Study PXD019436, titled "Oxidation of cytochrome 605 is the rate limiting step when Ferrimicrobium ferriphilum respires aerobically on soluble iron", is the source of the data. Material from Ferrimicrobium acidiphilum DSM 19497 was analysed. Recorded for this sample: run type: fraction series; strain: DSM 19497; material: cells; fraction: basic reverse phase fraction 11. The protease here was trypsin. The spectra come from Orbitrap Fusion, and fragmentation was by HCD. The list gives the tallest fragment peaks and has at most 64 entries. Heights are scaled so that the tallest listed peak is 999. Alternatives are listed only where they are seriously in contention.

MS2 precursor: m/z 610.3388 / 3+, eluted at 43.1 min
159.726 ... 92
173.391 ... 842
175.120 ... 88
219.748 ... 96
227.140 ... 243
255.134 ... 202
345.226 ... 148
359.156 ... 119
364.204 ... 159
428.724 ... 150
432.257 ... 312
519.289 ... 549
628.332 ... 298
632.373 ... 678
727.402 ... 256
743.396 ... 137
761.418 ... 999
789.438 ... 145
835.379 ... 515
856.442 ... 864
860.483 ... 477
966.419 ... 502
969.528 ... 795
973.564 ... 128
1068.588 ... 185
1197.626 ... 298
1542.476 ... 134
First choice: KAADELVELVELSSGLR (prob. 99%)
Molecular formula: C79H137N21O28
Precursor error: +0.2 ppm
Cleavages seen: 10 of 16
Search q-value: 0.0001
Protein match: MerR family regulatory protein (FEAC_03430, A0A0D8FXU3)
Residues: 196-212
Measured neutral mass: 1827.995 Da
Explained peaks:
159.726 ... 92 (n/a)
173.391 ... 842 (n/a)
175.120 ... 88 (y1)
219.748 ... 96 (n/a)
227.140 ... 243 (n/a)
255.134 ... 202 (n/a)
345.226 ... 148 (y3)
359.156 ... 119 (n/a)
364.204 ... 159 (b7++)
428.724 ... 150 (b8++)
432.257 ... 312 (y4)
519.289 ... 549 (y5)
628.332 ... 298 (b6)
632.373 ... 678 (y6)
727.402 ... 256 (b7)
743.396 ... 137 (y7-H2O)
761.418 ... 999 (y7)
789.438 ... 145 (n/a)
835.379 ... 515 (n/a)
856.442 ... 864 (b8)
860.483 ... 477 (y8)
966.419 ... 502 (n/a)
969.528 ... 795 (b9)
973.564 ... 128 (y9)
1068.588 ... 185 (b10)
1197.626 ... 298 (b11)
1542.476 ... 134 (n/a)